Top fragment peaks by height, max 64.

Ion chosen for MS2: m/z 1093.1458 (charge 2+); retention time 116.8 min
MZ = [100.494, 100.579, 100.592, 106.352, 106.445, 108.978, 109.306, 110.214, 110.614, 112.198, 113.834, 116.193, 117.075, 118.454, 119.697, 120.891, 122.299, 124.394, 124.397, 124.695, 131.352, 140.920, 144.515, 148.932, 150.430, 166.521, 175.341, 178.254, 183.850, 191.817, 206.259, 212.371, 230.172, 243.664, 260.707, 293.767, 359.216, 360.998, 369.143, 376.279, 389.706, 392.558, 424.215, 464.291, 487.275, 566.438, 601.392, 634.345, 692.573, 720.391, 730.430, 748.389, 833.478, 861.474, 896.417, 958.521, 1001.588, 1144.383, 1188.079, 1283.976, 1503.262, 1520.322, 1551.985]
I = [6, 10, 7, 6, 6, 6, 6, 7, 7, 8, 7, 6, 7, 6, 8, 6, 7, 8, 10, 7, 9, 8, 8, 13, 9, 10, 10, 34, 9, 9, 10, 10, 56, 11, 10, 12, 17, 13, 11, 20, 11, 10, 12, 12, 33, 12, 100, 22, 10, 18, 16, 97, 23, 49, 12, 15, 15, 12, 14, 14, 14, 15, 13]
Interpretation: [TMT6plex]-EQFNLPLIGTIEPGAK[TMT6plex] (0.99)
Mods: a TMT 6/10/11-plex tag on the N-terminus and a TMT 6/10/11-plex tag on K16 | Monoisotopic mass: 2184.2560 Da | Explained intensity: 49% | Bond coverage: 10 of 15 | Protein match: Glutamate racemase (murI, B8FVK7) | Protein's organism: Desulfitobacterium hafniense
Fragment matches: y1 at 376.28; y4 at 601.39; y5 at 730.43; y8 at 1001.59; b1 at 359.22; b2 at 487.28; b3 at 634.35; b4 at 748.39; b5 at 861.47; b6 at 958.52; a4 at 720.39; a5 at 833.48; whole tag at 230.17

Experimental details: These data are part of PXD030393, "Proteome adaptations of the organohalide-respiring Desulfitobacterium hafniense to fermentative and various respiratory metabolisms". Taxon: Desulfitobacterium hafniense DCB-2. The protease here was trypsin. Precursors were fragmented using HCD; instrument: Orbitrap Fusion Lumos.